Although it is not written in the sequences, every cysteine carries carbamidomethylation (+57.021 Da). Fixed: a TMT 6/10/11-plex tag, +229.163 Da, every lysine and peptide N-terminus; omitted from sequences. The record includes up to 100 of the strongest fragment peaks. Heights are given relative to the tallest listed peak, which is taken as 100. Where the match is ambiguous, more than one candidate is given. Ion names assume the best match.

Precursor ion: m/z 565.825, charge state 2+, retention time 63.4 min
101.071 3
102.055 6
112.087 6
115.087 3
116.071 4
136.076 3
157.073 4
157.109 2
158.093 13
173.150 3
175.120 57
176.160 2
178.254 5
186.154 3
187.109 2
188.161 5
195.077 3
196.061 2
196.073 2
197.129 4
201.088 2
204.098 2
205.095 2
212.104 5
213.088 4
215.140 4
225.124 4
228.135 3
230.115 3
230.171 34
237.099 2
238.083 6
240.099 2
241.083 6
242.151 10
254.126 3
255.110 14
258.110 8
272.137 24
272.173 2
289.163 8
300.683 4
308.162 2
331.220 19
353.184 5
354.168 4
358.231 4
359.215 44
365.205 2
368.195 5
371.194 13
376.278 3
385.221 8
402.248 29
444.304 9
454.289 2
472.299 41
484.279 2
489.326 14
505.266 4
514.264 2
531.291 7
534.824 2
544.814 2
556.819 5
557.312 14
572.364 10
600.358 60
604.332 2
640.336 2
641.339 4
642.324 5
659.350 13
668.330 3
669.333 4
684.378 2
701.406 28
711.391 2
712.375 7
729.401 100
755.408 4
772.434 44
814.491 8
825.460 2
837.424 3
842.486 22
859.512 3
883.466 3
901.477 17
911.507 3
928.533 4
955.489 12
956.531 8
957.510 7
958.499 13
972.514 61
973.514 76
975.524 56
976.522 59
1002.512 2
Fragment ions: 175.120 is y1 +R; 289.163 is y2 +N; 402.248 is y3 +L; 531.291 is y4 +E; 659.350 is y5 +Q; 772.434 is y6 +L; 359.215 is b1 +E; 472.299 is b2 +L; 600.358 is b3 +Q; 729.401 is b4 +E; 842.486 is b5 +L; 956.531 is b6 +N; 157.109 is y1-H2O; 158.093 is y1-NH3; 272.137 is y2-NH3; 385.221 is y3-NH3; 514.264 is y4-NH3; 641.339 is y5-H2O; 642.324 is y5-NH3; 755.408 is y6-NH3; 454.289 is b2-H2O; 711.391 is b4-H2O; 712.375 is b4-NH3; 825.460 is b5-NH3; 331.220 is a1; 444.304 is a2; 572.364 is a3; 701.406 is a4; 814.491 is a5; 928.533 is a6; 556.819 is precursor-H2O^2; 557.312 is precursor-NH3^2; 228.135 is int LN; 230.115 is int QE-CO; 240.099 is int QE-H2O; 242.151 is int LQ; 258.110 is int QE; 353.184 is int LQE-H2O; 371.194 is int LQE; 484.279 is int LQEL; 101.071 is immonium Q; 102.055 is immonium E; 112.087 is immonium R-NH3; 230.171 is whole tag
Sequence: ELQELNR
Match confidence: secure
PTMs: only the fixed ones
Formula: C45[13C]4H84N13[15N]O16
Intensity explained: 60%
Bonds covered: 6 of 6
Source protein: Chromosome partition protein Smc (smc, Q24U48)
Taxon: Desulfitobacterium hafniense
Stretches of unproven order: none

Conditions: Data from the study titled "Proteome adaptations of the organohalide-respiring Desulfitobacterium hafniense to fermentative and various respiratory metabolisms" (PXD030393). The sample was taken from Desulfitobacterium hafniense DCB-2. The sample: strain: DCB-2; material: cells; extract: OFF-Gel peptide fraction; fraction: 02. enzyme=trypsin. Fragment spectra were generated by HCD and measured on Orbitrap Fusion Lumos.